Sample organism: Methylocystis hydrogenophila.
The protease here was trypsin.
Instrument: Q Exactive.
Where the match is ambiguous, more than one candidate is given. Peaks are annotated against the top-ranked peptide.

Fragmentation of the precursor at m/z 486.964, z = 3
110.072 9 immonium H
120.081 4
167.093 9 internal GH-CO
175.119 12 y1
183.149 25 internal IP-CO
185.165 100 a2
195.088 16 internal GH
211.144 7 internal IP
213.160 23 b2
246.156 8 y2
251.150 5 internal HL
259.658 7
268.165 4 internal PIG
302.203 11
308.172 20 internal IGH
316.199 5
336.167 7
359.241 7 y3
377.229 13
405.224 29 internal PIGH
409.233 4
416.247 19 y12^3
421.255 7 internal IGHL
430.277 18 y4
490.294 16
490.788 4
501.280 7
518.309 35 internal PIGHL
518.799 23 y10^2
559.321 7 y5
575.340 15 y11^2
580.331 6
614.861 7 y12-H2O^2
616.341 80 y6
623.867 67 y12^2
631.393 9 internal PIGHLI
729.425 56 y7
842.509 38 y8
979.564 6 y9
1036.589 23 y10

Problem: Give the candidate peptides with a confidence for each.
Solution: VIPIGHLIGEAIAR (confident)